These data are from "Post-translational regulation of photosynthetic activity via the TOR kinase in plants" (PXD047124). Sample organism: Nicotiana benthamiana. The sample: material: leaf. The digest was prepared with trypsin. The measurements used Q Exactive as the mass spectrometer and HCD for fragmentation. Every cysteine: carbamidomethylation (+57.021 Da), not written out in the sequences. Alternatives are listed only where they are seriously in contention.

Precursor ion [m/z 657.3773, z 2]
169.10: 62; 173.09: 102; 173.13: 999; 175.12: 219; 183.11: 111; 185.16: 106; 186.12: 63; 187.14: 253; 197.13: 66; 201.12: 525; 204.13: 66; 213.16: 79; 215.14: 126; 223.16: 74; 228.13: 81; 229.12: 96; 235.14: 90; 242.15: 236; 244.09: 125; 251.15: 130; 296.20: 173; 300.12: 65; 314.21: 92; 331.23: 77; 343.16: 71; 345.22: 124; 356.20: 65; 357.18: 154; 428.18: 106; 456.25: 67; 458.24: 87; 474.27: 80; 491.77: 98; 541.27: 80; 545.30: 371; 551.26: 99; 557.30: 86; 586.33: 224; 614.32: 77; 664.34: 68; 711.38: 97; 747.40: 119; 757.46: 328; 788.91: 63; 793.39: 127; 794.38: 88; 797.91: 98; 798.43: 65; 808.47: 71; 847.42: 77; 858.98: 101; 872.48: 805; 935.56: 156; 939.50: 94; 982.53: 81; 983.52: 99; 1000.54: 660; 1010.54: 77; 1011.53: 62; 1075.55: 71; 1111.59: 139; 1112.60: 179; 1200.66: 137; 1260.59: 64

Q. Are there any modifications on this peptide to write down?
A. Negative.

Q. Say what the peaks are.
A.
173.13  a_2
872.48  y_8
1000.54  y_9
201.12  b_2
545.30  y_5
757.46  y_7
242.15  IQ internal
175.12  y_1
296.20  b_3-H2O
357.18  IQD internal
1200.66  y_11
244.09  QD internal
345.22  y_3
183.11  b_2-H2O
185.16  VI-CO internal
983.52  y_9-NH3
491.77  y_9-H2O++
314.21  b_3
982.53  y_9-H2O
474.27  y_4
213.16  VI internal
343.16  QDV internal
456.25  IQDV internal

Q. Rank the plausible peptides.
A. LSIQDVIAEAVR [confident]

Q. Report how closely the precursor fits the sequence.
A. Calculation gives m/z 657.3748, hence an error of +3.8 ppm.